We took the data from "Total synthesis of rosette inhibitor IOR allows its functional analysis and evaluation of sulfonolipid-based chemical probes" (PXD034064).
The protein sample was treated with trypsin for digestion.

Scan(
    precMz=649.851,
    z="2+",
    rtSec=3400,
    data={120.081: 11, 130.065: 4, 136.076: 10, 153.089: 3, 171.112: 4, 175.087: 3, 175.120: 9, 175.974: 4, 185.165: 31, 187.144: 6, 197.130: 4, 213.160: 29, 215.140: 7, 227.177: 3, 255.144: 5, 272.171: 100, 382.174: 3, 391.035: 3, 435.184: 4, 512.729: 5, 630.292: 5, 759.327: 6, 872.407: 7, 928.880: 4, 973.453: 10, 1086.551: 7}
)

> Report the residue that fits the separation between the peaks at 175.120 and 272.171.
The observed gap, 97.051, agrees with the residue mass of proline (P), 97.053.

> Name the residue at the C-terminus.
Arginine [R].

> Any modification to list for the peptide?
Negative.

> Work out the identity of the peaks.
mz,ion
175.120,y1
185.165,a2
187.144,int(LT-CO)
197.130,int(LT-H2O)
213.160,b2
215.140,int(LT)
227.177,int(LL)
255.144,y2-NH3
272.171,y2
630.292,y5
759.327,y6
872.407,y7
973.453,y8
1086.551,y9

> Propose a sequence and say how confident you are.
{"VLLTLEENDPR": "99%"}

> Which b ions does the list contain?
b2.

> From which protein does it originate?
40S ribosomal protein S9 (PTSG_03714, F2U6D5, Salpingoeca rosetta), residues 64 to 74.

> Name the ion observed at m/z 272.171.
m/z 272.171 = y2; the last 2 residues (PR), charge 1+.